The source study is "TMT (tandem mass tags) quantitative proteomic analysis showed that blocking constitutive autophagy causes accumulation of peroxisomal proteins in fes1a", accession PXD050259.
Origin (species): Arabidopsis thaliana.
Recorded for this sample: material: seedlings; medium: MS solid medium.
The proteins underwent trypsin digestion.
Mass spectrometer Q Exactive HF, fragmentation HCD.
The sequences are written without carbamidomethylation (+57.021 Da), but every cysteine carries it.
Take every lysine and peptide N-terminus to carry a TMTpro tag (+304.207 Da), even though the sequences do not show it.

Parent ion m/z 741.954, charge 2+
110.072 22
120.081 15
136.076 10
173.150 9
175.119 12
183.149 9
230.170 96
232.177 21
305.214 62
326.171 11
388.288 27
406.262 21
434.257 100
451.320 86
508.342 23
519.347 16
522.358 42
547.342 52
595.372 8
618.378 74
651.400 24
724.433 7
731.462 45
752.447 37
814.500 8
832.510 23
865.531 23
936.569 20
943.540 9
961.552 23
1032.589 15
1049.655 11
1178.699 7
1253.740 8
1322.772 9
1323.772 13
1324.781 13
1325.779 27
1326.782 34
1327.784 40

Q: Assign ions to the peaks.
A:
- 451.320: y1 +K
- 522.358: y2 +A
- 651.400: y3 +E
- 752.447: y4 +T
- 865.531: y5 +L
- 936.569: y6 +A
- 1049.655: y7 +I
- 434.257: b1 +E
- 547.342: b2 +I
- 618.378: b3 +A
- 731.462: b4 +L
- 832.510: b5 +T
- 961.552: b6 +E
- 1032.589: b7 +A
- 814.500: b5-H2O
- 943.540: b6-H2O
- 406.262: a1
- 519.347: a2
- 305.214: intact tag

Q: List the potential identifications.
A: EIALTEAK (0.99)

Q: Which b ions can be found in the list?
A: b1, b2, b3, b4, b5, b6 and b7.